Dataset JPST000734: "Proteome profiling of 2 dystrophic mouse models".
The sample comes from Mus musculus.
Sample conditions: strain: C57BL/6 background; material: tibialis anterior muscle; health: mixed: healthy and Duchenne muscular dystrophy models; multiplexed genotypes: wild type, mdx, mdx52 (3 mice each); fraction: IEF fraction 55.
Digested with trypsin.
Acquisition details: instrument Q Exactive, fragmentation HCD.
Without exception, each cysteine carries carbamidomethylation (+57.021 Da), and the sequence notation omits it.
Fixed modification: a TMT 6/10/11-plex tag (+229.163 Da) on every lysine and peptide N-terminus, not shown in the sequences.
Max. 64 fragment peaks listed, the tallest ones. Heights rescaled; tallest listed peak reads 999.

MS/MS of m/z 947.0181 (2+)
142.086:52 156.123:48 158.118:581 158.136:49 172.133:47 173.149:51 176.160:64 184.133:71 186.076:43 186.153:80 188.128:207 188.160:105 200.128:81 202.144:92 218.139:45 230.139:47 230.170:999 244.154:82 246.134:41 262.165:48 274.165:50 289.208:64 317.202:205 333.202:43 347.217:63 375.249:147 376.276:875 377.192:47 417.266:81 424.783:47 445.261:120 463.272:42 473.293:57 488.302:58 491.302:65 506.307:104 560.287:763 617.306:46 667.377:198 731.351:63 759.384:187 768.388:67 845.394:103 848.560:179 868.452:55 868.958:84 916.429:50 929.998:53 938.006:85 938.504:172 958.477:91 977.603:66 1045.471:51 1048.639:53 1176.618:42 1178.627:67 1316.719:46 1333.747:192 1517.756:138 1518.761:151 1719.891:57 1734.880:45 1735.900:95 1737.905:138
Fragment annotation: 376.276 -> y1, 491.302 -> y2, 848.560 -> y3, 977.603 -> y4, 1048.639 -> y5, 1333.747 -> y8, 667.377 -> y8^2, 317.202 -> b1, 445.261 -> b2, 560.287 -> b3, 617.306 -> b4, 731.351 -> b5, 845.394 -> b6, 916.429 -> b7, 1045.471 -> b8, 1517.756 -> b10, 759.384 -> b10^2, 473.293 -> y2-H2O, 1316.719 -> y8-NH3, 289.208 -> a1, 417.266 -> a2, 938.006 -> precursor-H2O^2, 938.504 -> precursor-NH3^2, 230.170 -> intact tag, 1518.761 -> b10 13C
Call: SQDGNNAEKDK
Estimated confidence: near certain
Lower-ranked matches: none
Modifications: only the fixed ones; Molecular formula: C70[13C]12H136N19[15N]3O28; Calculated monoisotopic mass: 1892.0208 Da; Backbone bonds with an ion: 10 of 10; Species: Mus musculus